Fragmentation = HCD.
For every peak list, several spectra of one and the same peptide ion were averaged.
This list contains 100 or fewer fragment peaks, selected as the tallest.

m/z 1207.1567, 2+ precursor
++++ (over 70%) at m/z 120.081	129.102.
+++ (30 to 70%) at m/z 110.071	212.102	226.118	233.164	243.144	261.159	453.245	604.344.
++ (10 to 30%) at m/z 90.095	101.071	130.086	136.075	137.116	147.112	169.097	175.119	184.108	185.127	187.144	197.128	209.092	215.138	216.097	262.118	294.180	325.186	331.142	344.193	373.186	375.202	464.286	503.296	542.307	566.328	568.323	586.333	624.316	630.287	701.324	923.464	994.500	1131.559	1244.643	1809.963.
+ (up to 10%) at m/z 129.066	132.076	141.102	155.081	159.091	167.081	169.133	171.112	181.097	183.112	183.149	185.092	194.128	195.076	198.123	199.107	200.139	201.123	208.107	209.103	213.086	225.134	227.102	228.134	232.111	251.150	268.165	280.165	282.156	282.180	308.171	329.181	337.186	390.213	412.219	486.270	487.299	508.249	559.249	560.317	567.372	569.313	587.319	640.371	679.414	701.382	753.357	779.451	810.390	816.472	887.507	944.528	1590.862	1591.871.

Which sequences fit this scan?
LFNKTPNIQIIHAGLEC[+57.0215]GLFK (very high, 99%)

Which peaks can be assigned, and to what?
101.071 is imm Q, 110.071 is imm H, 120.081 is imm F, 129.102 is y1-H2O, 130.086 is y1-NH3, 147.112 is y1, 233.164 is a2, 261.159 is b2, 294.180 is y2, 325.186 is internal PNI, 331.142 is internal C[+57.0215]GL, 344.193 is internal NKT, 375.202 is b3, 390.213 is internal FNK, 453.245 is internal PNIQ, 464.286 is y4, 486.270 is b4-NH3, 503.296 is b4, 566.328 is internal PNIQI, 586.333 is b5-H2O, 587.319 is b5-NH3, 604.344 is b5, 624.316 is y5, 679.414 is internal PNIQII, 753.357 is y6, 923.464 is y8, 994.500 is y9, 1131.559 is y10, 1244.643 is y11, 1809.963 is y16

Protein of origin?
Cytosol non-specific dipeptidase (pepD, P15288), residues 418 to 438.

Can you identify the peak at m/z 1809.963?
mz=1809.963; ion=y16; description=the last 16 residues (PNIQIIHAGLECGLFK), charge 1+

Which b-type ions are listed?
b2, b3, b4 and b5.